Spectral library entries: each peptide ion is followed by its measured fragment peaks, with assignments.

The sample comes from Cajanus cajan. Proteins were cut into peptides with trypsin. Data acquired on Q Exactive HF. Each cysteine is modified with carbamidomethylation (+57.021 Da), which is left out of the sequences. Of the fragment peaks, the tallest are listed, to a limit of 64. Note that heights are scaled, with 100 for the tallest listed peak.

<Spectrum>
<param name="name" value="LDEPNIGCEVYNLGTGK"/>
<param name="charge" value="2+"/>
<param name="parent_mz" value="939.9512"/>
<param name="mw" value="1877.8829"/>
<mz>1197.556 212.103 222.439 362.203 752.396 475.287 229.118 589.331 1140.526 1310.639 323.135 204.134 851.463 325.187 761.370 1521.754 980.507 200.139 569.257 408.224 1424.676 201.123 305.182 184.108 572.304 1179.545 1435.652 315.167 836.360 245.077 227.102 1549.779 183.113 446.171 347.101 819.335 278.114 358.159 344.193 1123.512 682.340 770.354 167.082 457.277 136.076 1047.462 1436.689 130.086 524.235 506.224 187.108 791.336 147.113 229.129 1025.348 228.135 426.224 410.237 195.077 147.879</mz>
<intensity>100 92 57 42 38 33 32 30 26 25 24 24 21 20 20 17 16 15 15 14 13 13 12 12 7 7 7 7 6 6 6 6 6 6 6 6 5 5 5 5 5 5 5 5 5 4 4 4 4 4 4 4 4 4 4 4 4 4 3 3</intensity>
<assignment>"y11" "internal PN" "" "y4" "y7" "y5" "b2" "y6" "y10" "y12" "" "y2" "y8" "internal PNI" "y14++" "" "y9" "internal NI-CO" "b5" "" "y13" "a2" "y3" "internal PN-CO" "y6-NH3" "y11-H2O" "" "" "" "internal DE" "internal EP" "" "" "internal GCEV" "internal GCE" "" "internal YN" "b3" "y4-H2O" "y10-NH3" "b6" "" "" "y5-H2O" "Y immonium" "" "" "y1-NH3" "" "internal EVYN" "y2-NH3" "" "y1" "" "" "internal NI" "" "" "" ""</assignment>
</Spectrum>
Match probability: 0.99

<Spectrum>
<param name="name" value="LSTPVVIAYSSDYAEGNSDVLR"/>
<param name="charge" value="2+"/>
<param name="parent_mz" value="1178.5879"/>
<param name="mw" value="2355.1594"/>
<mz>1646.722 1575.698 296.196 1759.816 1412.628 197.129 1123.545 1325.597 760.393 1858.874 387.271 960.476 409.280 169.134 381.285 579.351 175.119 1124.533 779.688 466.266 298.175 1238.554 561.341 480.317 2357.521 284.159</mz>
<intensity>100 70 68 64 61 57 51 42 34 27 27 25 24 21 14 14 13 13 12 11 11 10 10 10 8 7</intensity>
<assignment>"y15" "y14" "internal PVV" "y16" "y13" "internal PV" "y10" "y12" "y7" "y17" "y3" "y9" "internal PVVI" "internal PV-CO" "" "b6-H2O" "y1" "" "" "" "internal TPV" "y11" "" "internal PVVIA" "" "b3-H2O"</assignment>
</Spectrum>
Match probability: 0.99

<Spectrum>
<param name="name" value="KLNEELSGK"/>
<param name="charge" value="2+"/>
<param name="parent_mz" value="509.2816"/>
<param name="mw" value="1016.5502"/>
<mz>776.378 222.270 889.461 291.166 204.134 373.135 147.113 197.165 130.086 404.251 244.093 486.219 186.124 662.337 789.410 533.293 759.354 175.119 500.769 469.193 214.192 259.093 751.322 545.338 224.176 228.134 303.203 372.177 225.159 184.072 339.203 491.765 500.284 201.123 228.098 273.155 228.170</mz>
<intensity>100 100 90 77 70 50 43 43 41 35 33 30 27 27 26 25 22 14 14 10 9 9 8 8 8 7 7 7 7 7 7 7 7 7 7 7 6</intensity>
<assignment>"y7" "" "y8" "y3" "y2" "internal NEE" "y1" "" "y1-NH3" "y4" "internal NE" "internal LNEE" "y2-H2O" "y6" "" "y5" "y7-NH3" "" "p-NH3++" "" "a2" "internal EE" "" "" "b2-H2O" "internal LN" "" "internal EEL" "b2-NH3" "" "b3-NH3" "" "" "internal LS" "" "y3-H2O" ""</assignment>
</Spectrum>
Match probability: 0.99